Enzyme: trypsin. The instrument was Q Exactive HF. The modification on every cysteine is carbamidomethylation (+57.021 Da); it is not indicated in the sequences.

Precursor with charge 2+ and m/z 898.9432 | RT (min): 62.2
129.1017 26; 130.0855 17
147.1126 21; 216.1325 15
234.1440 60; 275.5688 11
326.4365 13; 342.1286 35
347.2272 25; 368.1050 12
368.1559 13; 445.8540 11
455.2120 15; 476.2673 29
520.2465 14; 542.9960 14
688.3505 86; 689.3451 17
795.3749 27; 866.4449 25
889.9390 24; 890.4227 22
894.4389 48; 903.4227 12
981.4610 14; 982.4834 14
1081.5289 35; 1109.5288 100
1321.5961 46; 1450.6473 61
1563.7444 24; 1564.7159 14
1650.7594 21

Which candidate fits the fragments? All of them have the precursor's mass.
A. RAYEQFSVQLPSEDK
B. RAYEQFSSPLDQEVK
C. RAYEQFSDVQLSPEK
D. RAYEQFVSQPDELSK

RAYEQFVSQPDELSK (D). A count of matched b and y ions gives 7 for A, 4 for B, 4 for C and 14 for D.

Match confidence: 99%
Assignments:
b9	1109.5288
y6	688.3505
b12	1450.6473
y2	234.1440
b7	894.4389
b11	1321.5961
internal PDE	342.1286
a9	1081.5289
y4	476.2673
b6	795.3749
y1-H2O	129.1017
a7	866.4449
y3	347.2272
p-H2O^2	889.9390
b13	1563.7444
p-NH3^2	890.4227
y1	147.1126
b14	1650.7594
y1-NH3	130.0855
y2-H2O	216.1325
internal PDEL	455.2120
b8	981.4610
b4	520.2465
y8	903.4227